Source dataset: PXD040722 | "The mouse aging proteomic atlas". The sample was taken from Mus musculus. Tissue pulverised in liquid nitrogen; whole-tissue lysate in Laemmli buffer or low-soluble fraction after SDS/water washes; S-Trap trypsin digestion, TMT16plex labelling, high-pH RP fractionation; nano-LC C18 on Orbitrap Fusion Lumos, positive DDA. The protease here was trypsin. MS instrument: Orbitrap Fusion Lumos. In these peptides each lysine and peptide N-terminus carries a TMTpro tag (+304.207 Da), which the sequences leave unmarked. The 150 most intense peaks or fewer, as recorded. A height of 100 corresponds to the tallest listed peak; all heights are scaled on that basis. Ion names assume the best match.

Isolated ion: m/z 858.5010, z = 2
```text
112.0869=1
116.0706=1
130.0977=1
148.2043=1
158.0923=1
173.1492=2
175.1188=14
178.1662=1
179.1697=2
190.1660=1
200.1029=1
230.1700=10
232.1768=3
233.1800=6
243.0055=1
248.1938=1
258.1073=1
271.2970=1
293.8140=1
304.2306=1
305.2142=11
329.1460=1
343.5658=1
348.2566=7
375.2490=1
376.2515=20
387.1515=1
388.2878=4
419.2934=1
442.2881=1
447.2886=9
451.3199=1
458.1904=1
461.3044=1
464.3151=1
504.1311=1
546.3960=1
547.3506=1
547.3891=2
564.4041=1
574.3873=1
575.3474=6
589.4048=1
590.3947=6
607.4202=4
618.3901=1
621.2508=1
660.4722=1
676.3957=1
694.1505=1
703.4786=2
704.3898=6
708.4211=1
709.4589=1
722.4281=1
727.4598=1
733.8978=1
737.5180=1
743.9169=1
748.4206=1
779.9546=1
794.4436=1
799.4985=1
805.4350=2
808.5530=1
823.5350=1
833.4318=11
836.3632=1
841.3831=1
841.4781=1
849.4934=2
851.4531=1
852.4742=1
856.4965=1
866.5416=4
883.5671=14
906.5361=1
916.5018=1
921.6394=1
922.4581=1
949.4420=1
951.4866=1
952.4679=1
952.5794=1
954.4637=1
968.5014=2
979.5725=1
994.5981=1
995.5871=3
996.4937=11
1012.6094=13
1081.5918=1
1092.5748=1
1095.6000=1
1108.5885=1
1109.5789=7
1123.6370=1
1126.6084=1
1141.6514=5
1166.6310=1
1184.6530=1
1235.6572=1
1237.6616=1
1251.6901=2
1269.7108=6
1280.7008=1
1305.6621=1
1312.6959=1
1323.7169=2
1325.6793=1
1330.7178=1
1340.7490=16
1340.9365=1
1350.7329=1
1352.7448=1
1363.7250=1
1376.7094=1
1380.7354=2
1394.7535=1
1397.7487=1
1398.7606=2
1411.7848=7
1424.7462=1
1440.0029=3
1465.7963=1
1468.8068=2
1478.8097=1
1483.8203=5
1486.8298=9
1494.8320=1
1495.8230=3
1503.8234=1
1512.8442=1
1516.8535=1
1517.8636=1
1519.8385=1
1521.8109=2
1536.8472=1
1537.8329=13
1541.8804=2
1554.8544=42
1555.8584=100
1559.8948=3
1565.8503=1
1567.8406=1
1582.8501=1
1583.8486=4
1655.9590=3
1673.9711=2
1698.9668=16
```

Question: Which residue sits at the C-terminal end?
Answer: R = arginine.

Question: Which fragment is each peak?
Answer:
  175.1188 y1 +R
  607.4202 y2 +K
  883.5671 y4 +YI
  442.2881 y4^2+
  1012.6094 y5 +E
  1141.6514 y6 +E
  1269.7108 y7 +Q
  1340.7490 y8 +A
  376.2515 b1 +A
  447.2886 b2 +A
  575.3474 b3 +Q
  704.3898 b4 +E
  833.4318 b5 +E
  996.4937 b6 +Y
  1109.5789 b7 +I
  1541.8804 b8 +K
  158.0923 y1-17
  590.3947 y2-17
  703.4786 y3-17
  866.5416 y4-17
  994.5981 y5-18
  995.5871 y5-17
  1123.6370 y6-18
  1251.6901 y7-18
  1323.7169 y8-17
  348.2566 a1
  419.2934 a2
  547.3506 a3
  676.3957 a4
  805.4350 a5
  968.5014 a6
  849.4934 parent-18^2+
  329.1460 internal AQE
  387.1515 internal QEE
  458.1904 internal AQEE
  709.4589 internal YIK
  112.0869 imm(R-17)
  305.2142 cleaved tag

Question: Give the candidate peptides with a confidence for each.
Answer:
1) AAQEEYIKR	firm